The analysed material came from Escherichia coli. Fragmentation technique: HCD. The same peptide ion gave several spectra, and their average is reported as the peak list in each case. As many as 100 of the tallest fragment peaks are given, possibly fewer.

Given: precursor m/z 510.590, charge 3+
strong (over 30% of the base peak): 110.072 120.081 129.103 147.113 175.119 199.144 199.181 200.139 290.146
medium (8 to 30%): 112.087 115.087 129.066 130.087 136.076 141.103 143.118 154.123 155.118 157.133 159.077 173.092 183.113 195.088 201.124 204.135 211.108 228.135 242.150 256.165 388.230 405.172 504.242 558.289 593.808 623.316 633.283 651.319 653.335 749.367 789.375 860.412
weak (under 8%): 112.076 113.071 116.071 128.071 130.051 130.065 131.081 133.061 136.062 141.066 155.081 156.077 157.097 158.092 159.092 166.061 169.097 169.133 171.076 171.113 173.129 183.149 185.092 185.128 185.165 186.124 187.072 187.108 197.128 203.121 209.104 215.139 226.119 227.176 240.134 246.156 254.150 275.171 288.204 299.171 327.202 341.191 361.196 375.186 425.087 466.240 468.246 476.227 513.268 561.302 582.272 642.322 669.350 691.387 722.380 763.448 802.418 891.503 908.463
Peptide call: NLDAGK(pam)AGVEVDDR
Est. probability: 99%
Modified residues: propionamide on K6; Monoisotopic mass: 1528.7481 Da; Share of listed intensity explained: 27%; Bonds covered: 8 of 13; From protein: Dihydrolipoyl dehydrogenase (lpdA, P0A9P0); Residues the ladder does not order: N1-L2, D3-K6, G8-V9
Identified fragments: 175.119 y1, 290.146 y2, 405.172 y3, 504.242 y4, 633.283 y5, 789.375 y7, 860.412 y8, 228.135 b2, 158.092 y1-NH3, 211.108 b2-NH3, 200.139 a2, 112.087 imm R-NH3